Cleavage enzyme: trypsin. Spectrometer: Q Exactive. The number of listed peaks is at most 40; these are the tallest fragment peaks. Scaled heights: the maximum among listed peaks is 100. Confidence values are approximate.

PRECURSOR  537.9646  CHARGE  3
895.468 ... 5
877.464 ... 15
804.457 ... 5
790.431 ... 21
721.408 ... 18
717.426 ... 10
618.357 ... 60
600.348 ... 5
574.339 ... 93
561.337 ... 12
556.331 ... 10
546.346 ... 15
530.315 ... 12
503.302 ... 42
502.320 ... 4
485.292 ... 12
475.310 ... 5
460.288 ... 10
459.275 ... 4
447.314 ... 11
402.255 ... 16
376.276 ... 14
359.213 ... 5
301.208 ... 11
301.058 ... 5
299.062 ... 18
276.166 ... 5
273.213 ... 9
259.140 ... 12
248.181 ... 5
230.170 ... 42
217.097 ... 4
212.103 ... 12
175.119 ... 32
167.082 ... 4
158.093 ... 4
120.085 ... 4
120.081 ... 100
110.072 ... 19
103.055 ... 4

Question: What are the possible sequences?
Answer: [TMT6plex]-ATTAFSSVGTAITR
How sure: near certain

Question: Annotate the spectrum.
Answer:
120.08 → immonium F
158.09 → y1-NH3
175.12 → y1
230.17 → intact tag
259.14 → y2-NH3
273.21 → a1
276.17 → y2
301.21 → b1
359.21 → y7^2
402.26 → b2
460.29 → y4
475.31 → a3
485.29 → b3-H2O
503.30 → b3
546.35 → a4
556.33 → b4-H2O
561.34 → y5
574.34 → b4
600.35 → y6-H2O
618.36 → y6
717.43 → y7
721.41 → b5
790.43 → b6-H2O
804.46 → y8
877.46 → b7-H2O
895.47 → b7

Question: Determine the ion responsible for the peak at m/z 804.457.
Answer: Ion y8 is the peak at m/z 804.457: the last 8 residues (SVGTAITR), charge 1+.

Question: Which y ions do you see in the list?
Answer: y1, y2, y4, y5, y6, y7 and y8.

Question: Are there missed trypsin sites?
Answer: Zero.

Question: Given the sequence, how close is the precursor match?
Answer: The calculated m/z is 537.9683, so the error is -6.9 ppm.